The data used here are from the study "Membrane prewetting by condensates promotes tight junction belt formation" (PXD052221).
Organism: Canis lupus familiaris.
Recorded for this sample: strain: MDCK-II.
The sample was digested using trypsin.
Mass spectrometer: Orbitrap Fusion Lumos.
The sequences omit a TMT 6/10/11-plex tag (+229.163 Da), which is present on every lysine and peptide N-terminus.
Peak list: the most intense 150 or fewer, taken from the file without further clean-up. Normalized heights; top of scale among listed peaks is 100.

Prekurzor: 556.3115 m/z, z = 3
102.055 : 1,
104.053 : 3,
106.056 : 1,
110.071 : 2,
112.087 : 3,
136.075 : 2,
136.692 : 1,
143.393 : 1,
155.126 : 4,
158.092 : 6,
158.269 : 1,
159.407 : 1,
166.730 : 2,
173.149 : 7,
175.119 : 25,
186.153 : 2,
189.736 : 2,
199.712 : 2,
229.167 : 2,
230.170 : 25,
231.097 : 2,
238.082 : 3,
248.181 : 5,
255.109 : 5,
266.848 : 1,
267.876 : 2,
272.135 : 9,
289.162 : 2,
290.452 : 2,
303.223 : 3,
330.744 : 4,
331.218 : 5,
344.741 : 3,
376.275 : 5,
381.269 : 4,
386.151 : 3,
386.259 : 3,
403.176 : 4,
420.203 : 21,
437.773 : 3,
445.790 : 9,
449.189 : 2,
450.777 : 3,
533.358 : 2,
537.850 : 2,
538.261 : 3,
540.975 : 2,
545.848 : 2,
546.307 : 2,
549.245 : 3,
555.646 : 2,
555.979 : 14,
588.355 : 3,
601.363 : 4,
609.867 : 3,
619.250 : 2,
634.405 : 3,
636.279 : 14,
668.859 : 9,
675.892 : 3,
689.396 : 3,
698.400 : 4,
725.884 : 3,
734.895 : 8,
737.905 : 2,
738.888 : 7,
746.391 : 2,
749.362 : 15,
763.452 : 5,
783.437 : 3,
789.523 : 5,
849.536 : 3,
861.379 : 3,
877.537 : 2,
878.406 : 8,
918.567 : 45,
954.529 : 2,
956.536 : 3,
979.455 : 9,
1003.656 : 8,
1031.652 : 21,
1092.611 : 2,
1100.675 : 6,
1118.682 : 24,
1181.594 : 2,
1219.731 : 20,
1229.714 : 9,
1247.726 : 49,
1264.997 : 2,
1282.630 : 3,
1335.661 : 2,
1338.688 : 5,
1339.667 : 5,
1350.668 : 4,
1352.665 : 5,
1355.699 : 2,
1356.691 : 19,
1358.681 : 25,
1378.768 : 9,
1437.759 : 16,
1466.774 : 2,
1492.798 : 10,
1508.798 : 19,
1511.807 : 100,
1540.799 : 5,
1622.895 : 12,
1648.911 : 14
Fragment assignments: 175.119 y1 +R, 289.162 y2 +N, 420.203 y3 +M, 549.245 y4 +E, 636.279 y5 +S, 749.362 y6 +I, 878.406 y7 +E, 979.455 y8 +T, 668.859 y9(2+) +K, 331.218 b1 +T, 344.741 b2(2+) +K, 789.523 b3 +T, 918.567 b4 +E, 1031.652 b5 +I, 1118.682 b6 +S, 1247.726 b7 +E, 1378.768 b8 +M, 1492.798 b9 +N, 158.092 y1-17, 272.135 y2-17, 403.176 y3-17, 619.250 y5-17, 861.379 y7-17, 386.259 b3-18(2+), 450.777 b4-18(2+), 1100.675 b6-18, 1229.714 b7-18, 737.905 b9-18(2+), 303.223 a1, 1003.656 a5, 1219.731 a7, 231.097 int. TE, 588.355 int. KTE, 102.055 E immonium, 104.053 M immonium, 112.087 R-17 immonium, 230.170 tag ion
Proposed sequence: TKTEISEMNR - very high
PTMs: only the fixed ones
Theoretical neutral mass: 1665.9126 Da
Explained intensity: 49%
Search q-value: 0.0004
Observed mass: 1665.913 Da
Order not shown by the fragments: none